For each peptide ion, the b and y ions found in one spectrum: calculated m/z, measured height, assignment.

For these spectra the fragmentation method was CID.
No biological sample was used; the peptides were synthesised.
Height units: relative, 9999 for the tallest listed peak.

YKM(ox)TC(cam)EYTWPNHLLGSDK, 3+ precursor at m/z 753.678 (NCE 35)
-----
260.142 Th, 100 [y5^2];
262.140 Th, 200 [y2];
270.628 Th, 200 [b4^2];
292.166 Th, 1000 [b2];
349.172 Th, 400 [y3];
350.643 Th, 300 [b5^2];
385.214 Th, 1100 [y7^2];
406.193 Th, 900 [y4];
439.201 Th, 500 [b3];
442.235 Th, 400 [y8^2];
490.762 Th, 2600 [y9^2];
496.696 Th, 500 [b7^2];
519.277 Th, 1300 [y5];
540.249 Th, 100 [b4];
547.220 Th, 800 [b8^2];
583.801 Th, 1400 [y10^2];
632.361 Th, 1800 [y6];
634.325 Th, 800 [y11^2];
640.260 Th, 1700 [b9^2];
688.786 Th, 400 [b10^2];
700.279 Th, 900 [b5];
715.857 Th, 900 [y12^2];
745.808 Th, 3701 [b11^2];
769.420 Th, 1200 [y7];
780.378 Th, 500 [y13^2];
814.337 Th, 600 [b12^2];
829.322 Th, 600 [b6];
860.393 Th, 1200 [y14^2];
870.879 Th, 600 [b13^2];
883.463 Th, 1200 [y8];
910.917 Th, 1800 [y15^2];
927.421 Th, 900 [b14^2];
955.932 Th, 200 [b15^2];
980.516 Th, 9999 [y9];
984.435 Th, 7299 [y16^2];
992.385 Th, 1500 [b7];
999.448 Th, 500 [b16^2];
1048.482 Th, 700 [y17^2];
1056.961 Th, 2300 [b17^2];
1093.433 Th, 1999 [b8];
1166.595 Th, 900 [y10];
1267.643 Th, 900 [y11];
1279.512 Th, 1800 [b9];
1376.565 Th, 100 [b10];
1430.706 Th, 200 [y12];
1490.608 Th, 100 [b11]
-----

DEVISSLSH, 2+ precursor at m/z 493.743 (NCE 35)
-----
156.077 Th, 200 [y1];
243.109 Th, 400 [y2];
245.077 Th, 6000 [b2];
344.145 Th, 6401 [b3];
356.193 Th, 500 [y3];
371.708 Th, 600 [y7^2];
443.225 Th, 1500 [y4];
457.229 Th, 4499 [b4];
530.257 Th, 7900 [y5];
544.261 Th, 900 [b5];
631.293 Th, 100 [b6];
643.341 Th, 9999 [y6];
742.409 Th, 5297 [y7];
744.377 Th, 300 [b7];
831.409 Th, 100 [b8]
-----

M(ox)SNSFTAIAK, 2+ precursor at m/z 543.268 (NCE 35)
-----
218.150 Th, 5556 [y2];
235.075 Th, 3889 [b2];
331.234 Th, 2778 [y3];
349.118 Th, 2221 [b3];
402.271 Th, 2221 [y4];
436.150 Th, 1666 [b4];
503.319 Th, 5556 [y5];
583.218 Th, 555 [b5];
650.387 Th, 5000 [y6];
737.419 Th, 8334 [y7];
851.462 Th, 9999 [y8];
868.387 Th, 2221 [b8];
938.494 Th, 1666 [y9];
939.424 Th, 1666 [b9]
-----

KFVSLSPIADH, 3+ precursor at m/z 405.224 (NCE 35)
-----
156.077 Th, 500 [y1];
271.104 Th, 100 [y2];
276.642 Th, 9999 [y5^2];
288.181 Th, 100 [b5^2];
320.158 Th, 1600 [y6^2];
331.697 Th, 3701 [b6^2];
342.141 Th, 1000 [y3];
375.239 Th, 200 [b3];
376.701 Th, 600 [y7^2];
380.224 Th, 300 [b7^2];
436.766 Th, 400 [b8^2];
455.225 Th, 700 [y4];
462.271 Th, 200 [b4];
469.751 Th, 500 [y9^2];
472.284 Th, 200 [b9^2];
529.798 Th, 600 [b10^2];
543.285 Th, 200 [y10^2];
552.278 Th, 3401 [y5];
575.355 Th, 1899 [b5];
639.310 Th, 200 [y6];
662.387 Th, 3798 [b6]
-----

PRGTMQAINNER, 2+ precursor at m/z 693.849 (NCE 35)
-----
254.161 Th, 2400 [b2];
304.162 Th, 700 [y2];
311.183 Th, 200 [b3];
358.688 Th, 600 [y6^2];
371.687 Th, 200 [b7^2];
412.230 Th, 400 [b4];
418.204 Th, 1100 [y3];
422.717 Th, 100 [y7^2];
485.250 Th, 300 [b9^2];
488.237 Th, 400 [y8^2];
532.247 Th, 3200 [y4];
538.761 Th, 500 [y9^2];
542.272 Th, 600 [b10^2];
543.271 Th, 900 [b5];
567.272 Th, 400 [y10^2];
606.793 Th, 1100 [b11^2];
645.331 Th, 4599 [y5];
671.329 Th, 7997 [b6];
716.369 Th, 3200 [y6];
742.366 Th, 2400 [b7];
844.427 Th, 2300 [y7];
855.451 Th, 3999 [b8];
969.493 Th, 2099 [b9];
975.468 Th, 1700 [y8];
1076.515 Th, 1400 [y9];
1083.536 Th, 1100 [b10];
1133.537 Th, 9999 [y10];
1212.579 Th, 6498 [b11]
-----

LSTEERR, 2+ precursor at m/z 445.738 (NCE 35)
-----
175.119 Th, 7416 [y1];
201.123 Th, 1129 [b2];
295.156 Th, 645 [y4^2];
302.171 Th, 806 [b3];
331.220 Th, 9355 [y2];
345.680 Th, 2097 [y5^2];
389.196 Th, 4355 [y6^2];
431.214 Th, 9999 [b4];
460.263 Th, 1936 [y3];
560.256 Th, 1936 [b5];
589.305 Th, 484 [y4];
690.353 Th, 484 [y5];
716.357 Th, 5805 [b6];
777.385 Th, 806 [y6]
-----

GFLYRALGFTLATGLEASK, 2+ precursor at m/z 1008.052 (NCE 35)
-----
305.182 Th, 800 [y3];
434.225 Th, 600 [y4];
445.253 Th, 300 [y9^2];
495.777 Th, 200 [y10^2];
547.309 Th, 400 [y5];
563.806 Th, 100 [b10^2];
569.311 Th, 200 [y11^2];
597.822 Th, 300 [y12^2];
604.330 Th, 1800 [y6];
620.348 Th, 300 [b11^2];
637.346 Th, 900 [b5];
654.364 Th, 100 [y13^2];
655.866 Th, 200 [b12^2];
689.882 Th, 2199 [y14^2];
705.378 Th, 2800 [y7];
706.390 Th, 1200 [b13^2];
708.383 Th, 1000 [b6];
734.901 Th, 600 [b14^2];
767.933 Th, 600 [y15^2];
776.415 Th, 2099 [y8];
791.443 Th, 500 [b15^2];
821.467 Th, 2700 [b7];
849.465 Th, 1200 [y16^2];
855.964 Th, 400 [b16^2];
878.488 Th, 1800 [b8];
889.499 Th, 900 [y9];
891.483 Th, 400 [b17^2];
906.007 Th, 700 [y17^2];
934.999 Th, 4399 [b18^2];
979.541 Th, 800 [y18^2];
990.547 Th, 9999 [y10];
1025.557 Th, 1300 [b9];
1126.604 Th, 1000 [b10];
1137.615 Th, 800 [y11];
1194.636 Th, 1700 [y12];
1239.688 Th, 1500 [b11];
1307.721 Th, 500 [y13];
1310.726 Th, 2099 [b12];
1378.758 Th, 700 [y14];
1411.773 Th, 800 [b13];
1468.795 Th, 400 [b14];
1534.859 Th, 200 [y15];
1581.879 Th, 500 [b15];
1710.921 Th, 700 [b16];
1781.958 Th, 300 [b17]
-----

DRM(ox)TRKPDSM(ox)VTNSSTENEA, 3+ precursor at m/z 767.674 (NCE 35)
-----
333.140 Th, 513 [y3];
419.171 Th, 257 [b3];
451.237 Th, 257 [b7^2];
508.751 Th, 4618 [b8^2];
625.784 Th, 1026 [b10^2];
650.263 Th, 257 [y6];
675.319 Th, 1795 [b11^2];
676.320 Th, 257 [b5];
782.864 Th, 1282 [b13^2];
826.380 Th, 1026 [b14^2];
851.338 Th, 513 [y8];
869.896 Th, 1539 [b15^2];
920.420 Th, 1795 [b16^2];
952.385 Th, 513 [y9];
984.941 Th, 9999 [b17^2];
1041.963 Th, 5128 [b18^2];
1285.521 Th, 769 [y12]
-----

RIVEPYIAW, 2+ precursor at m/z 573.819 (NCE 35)
-----
205.097 Th, 4199 [y1];
276.134 Th, 4199 [y2];
369.261 Th, 700 [b3];
389.218 Th, 400 [y3];
436.255 Th, 1899 [b7^2];
471.774 Th, 5200 [b8^2];
498.303 Th, 1600 [b4];
552.282 Th, 300 [y4];
649.334 Th, 1200 [y5];
758.420 Th, 1200 [b6];
778.377 Th, 300 [y6];
871.504 Th, 6801 [b7];
942.541 Th, 9999 [b8]
-----

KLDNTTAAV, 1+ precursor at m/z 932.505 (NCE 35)
-----
357.213 Th, 500 [b3];
471.256 Th, 500 [b4];
572.304 Th, 700 [b5];
576.299 Th, 500 [y6];
673.352 Th, 1600 [b6];
691.326 Th, 700 [y7];
744.389 Th, 6000 [b7];
804.410 Th, 200 [y8];
815.426 Th, 9999 [b8]
-----

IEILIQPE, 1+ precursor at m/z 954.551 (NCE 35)
-----
356.218 Th, 1000 [b3];
373.172 Th, 600 [y3];
469.302 Th, 1899 [b4];
486.256 Th, 200 [y4];
582.386 Th, 2199 [b5];
599.340 Th, 200 [y5];
710.445 Th, 9999 [b6];
712.424 Th, 300 [y6];
807.497 Th, 200 [b7]
-----

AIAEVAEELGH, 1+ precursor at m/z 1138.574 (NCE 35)
-----
385.208 Th, 200 [b4];
455.225 Th, 1700 [y4];
484.277 Th, 1000 [b5];
555.314 Th, 1400 [b6];
584.267 Th, 1600 [y5];
655.305 Th, 3000 [y6];
684.356 Th, 3100 [b7];
754.373 Th, 1999 [y7];
813.399 Th, 9999 [b8];
883.416 Th, 1400 [y8];
926.483 Th, 4599 [b9];
954.453 Th, 2400 [y9];
983.504 Th, 6098 [b10]
-----